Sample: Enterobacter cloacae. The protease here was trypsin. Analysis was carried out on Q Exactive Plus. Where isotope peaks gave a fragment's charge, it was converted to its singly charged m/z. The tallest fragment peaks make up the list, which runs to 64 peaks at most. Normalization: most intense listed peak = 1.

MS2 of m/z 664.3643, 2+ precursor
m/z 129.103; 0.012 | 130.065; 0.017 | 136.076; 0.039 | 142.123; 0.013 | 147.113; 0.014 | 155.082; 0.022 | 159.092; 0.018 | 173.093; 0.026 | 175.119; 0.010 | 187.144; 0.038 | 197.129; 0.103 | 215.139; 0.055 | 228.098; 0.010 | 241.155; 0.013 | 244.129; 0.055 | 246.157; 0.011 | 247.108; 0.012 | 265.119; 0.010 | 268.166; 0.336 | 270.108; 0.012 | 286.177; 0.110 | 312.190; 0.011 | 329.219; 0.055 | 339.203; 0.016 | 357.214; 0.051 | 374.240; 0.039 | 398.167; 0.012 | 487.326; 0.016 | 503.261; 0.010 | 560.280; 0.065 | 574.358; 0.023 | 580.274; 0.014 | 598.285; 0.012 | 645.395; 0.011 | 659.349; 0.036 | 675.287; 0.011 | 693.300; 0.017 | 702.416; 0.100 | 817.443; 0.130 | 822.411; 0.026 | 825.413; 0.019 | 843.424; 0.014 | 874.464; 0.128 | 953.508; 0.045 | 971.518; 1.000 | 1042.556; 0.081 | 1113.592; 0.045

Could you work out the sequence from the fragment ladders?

The precursor is at m/z 664.3643, its charge is 2+, and its neutral mass is 1326.714 Da.

y series | from C-terminus | start H2O + H+ (19.018):
y1 147.113: +128.095 = K
y 374.240: +227.127 = perhaps A + R, or L/I + N, or Q + V (order unknown)
y 487.326: +113.086 = L/I
y 574.358: +87.032 = S
y 645.395: +71.037 = A
y 702.416: +57.021 = G
y 817.443: +115.027 = maybe D
y 874.464: +57.021 = G
y 971.518: +97.054 = P
y 1042.556: +71.038 = A
y 1113.592: +71.036 = A
Going from the last y ion to the whole peptide (MH+): 214.13 = perhaps L/I + T (order unknown)

Series: b; read from: N-terminus; start: a proton (1.007):
b2 215.139: +214.132 = perhaps L/I + T (order unknown)
b3 286.177: +71.038 = A
b4 357.214: +71.037 = A

That gives [gap 214.132]AAPG[gap 115.027]GASL[gap 227.127]K; these steps do not settle the rest. Each L may be isoleucine.

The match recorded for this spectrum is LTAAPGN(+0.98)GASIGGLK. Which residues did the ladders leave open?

Gap 214.132 -> LT (214.132)
Gap 115.027 -> N(+0.98) (115.027)
Gap 227.127 -> GGL (227.127)
Whole peptide: calculated 1326.714 Da, measured 1326.714.

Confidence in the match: 99%
Interpreted peaks:
* 147.11 = y1
* 374.24 = y4
* 487.33 = y5
* 574.36 = y6
* 645.40 = y7
* 702.42 = y8
* 817.44 = y9
* 874.46 = y10
* 971.52 = y11
* 1042.56 = y12
* 1113.59 = y13
* 215.14 = b2
* 286.18 = b3
* 357.21 = b4
* 129.10 = y1-H2O
* 953.51 = y11-H2O
* 197.13 = b2-H2O
* 268.17 = b3-H2O
* 339.20 = b4-H2O
* 187.14 = a2
* 329.22 = a4
* 155.08 = internal-PG
* 173.09 = internal-TA
* 244.13 = internal-TAA
* 270.11 = internal-PGN(+0.98)
* 398.17 = internal-PGN(+0.98)GA